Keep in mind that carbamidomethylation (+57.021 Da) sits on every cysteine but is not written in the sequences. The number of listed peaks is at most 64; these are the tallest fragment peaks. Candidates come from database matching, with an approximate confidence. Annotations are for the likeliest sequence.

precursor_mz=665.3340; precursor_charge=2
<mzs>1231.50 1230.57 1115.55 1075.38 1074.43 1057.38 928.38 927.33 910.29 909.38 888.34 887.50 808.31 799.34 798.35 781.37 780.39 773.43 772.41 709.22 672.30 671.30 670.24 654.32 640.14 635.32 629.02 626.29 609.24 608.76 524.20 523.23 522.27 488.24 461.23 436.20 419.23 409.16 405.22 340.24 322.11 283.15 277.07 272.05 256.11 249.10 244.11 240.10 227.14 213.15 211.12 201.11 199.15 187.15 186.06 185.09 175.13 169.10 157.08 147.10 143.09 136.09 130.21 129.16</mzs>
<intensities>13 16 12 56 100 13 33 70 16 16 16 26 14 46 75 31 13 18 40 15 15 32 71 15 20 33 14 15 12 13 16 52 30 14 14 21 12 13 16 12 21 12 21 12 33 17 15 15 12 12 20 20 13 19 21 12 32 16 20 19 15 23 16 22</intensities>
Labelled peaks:
| m/z | ion |
|---|---|
| 175.13 | y1 +R |
| 322.11 | y2 +F |
| 436.20 | y3 +N |
| 523.23 | y4 +S |
| 670.24 | y5 +F |
| 798.35 | y6 +Q |
| 927.33 | y7 +E |
| 1074.43 | y8 +F |
| 1230.57 | y10 +GV |
| 157.08 | b2 +VG |
| 256.11 | b3 +V |
| 909.38 | y7-H2O |
| 129.16 | a2 |
| 524.20 | y4 iso1 |
| 671.30 | y5 iso1 |
| 799.34 | y6 iso1 |
| 928.38 | y7 iso1 |
| 1075.38 | y8 iso1 |
| 1231.50 | y10 iso1 |
Assignment: VGVFEQFSNFR
How sure: 0.99
Formula: C62H88N16O17 | Calculated monoisotopic mass: 1328.6513 Da | Explained intensity: 49% | Cleavages seen: 10 of 10 | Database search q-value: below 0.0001 | Species: Trichodesmium erythraeum | Measured neutral mass: 1328.653 Da | Order taken from the database: none

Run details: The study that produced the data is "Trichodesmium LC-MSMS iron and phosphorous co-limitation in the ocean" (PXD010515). The analysed material came from Trichodesmium erythraeum IMS101. Trichodesmium erythraeum IMS101 was grown under replete, iron-limited, phosphorus-limited and Fe/P co-limited conditions. Cell lines had been selected under 380 or 750 ppm CO2 for about 7 years. The study compares label-free proteomes across nutrient and CO2 treatments with three biological replicates each. Conditions of this sample: strain: IMS101. Digestion protease: trypsin. The mass spectrometer used for acquisition was Orbitrap Fusion. Fragment tolerance: 0.5 m/z.